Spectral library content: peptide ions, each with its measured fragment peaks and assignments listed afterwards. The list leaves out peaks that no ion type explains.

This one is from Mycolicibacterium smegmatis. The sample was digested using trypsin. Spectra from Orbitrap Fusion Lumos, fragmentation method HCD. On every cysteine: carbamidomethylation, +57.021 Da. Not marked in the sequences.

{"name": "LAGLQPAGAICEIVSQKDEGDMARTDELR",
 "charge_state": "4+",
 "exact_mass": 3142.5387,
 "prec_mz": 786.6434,
 "mz": [157.1328, 175.1181, 185.1275, 242.1488, 288.2017, 297.1546, 299.1702, 327.2376, 354.1759, 355.2326, 370.2071, 417.2442, 483.2908, 496.2511, 570.2682, 582.2756, 646.7963, 789.0397, 887.7546, 1046.4994, 1126.5128, 1247.0834, 1292.5903, 1331.1290],
 "relInt": [6, 2, 8, 37, 16, 17, 7, 24, 44, 12, 9, 10, 12, 12, 2, 4, 14, 6, 100, 11, 34, 6, 5, 7],
 "label": ["a(2)", "y(1)", "b(2)", "b(3)", "y(2)", "int QPA", "int GLQ", "a(4)", "int QPAG", "b(4)", "int AGLQ", "y(3)", "b(5)", "y(8)^2", "int PAGAIC", "y(10)^2", "y(11)^2", "y(20)^3", "y(24)^3", "y(18)^2", "y(19)^2", "y(22)^2", "y(11)", "y(24)^2"]}
Confidence: high, 99%

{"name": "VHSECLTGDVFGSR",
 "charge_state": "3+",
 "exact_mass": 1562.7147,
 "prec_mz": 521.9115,
 "mz": [175.1181, 237.1335, 274.1022, 307.1226, 319.1711, 414.1876, 466.2390, 491.2058, 565.3069, 613.2371, 680.3331, 726.3206, 737.3543, 838.4011, 981.4029, 999.4151, 1098.4856],
 "relInt": [10, 18, 12, 7, 43, 15, 100, 8, 38, 34, 21, 28, 65, 25, 4, 22, 3],
 "label": ["y(1)", "b(2)", "int TGD", "b(5)^2", "y(3)", "b(7)^2", "y(4)", "b(9)-18^2", "y(5)", "b(5)", "y(6)", "b(6)", "y(7)", "y(8)", "b(9)-18", "b(9)", "b(10)"]}
Confidence: high, 99%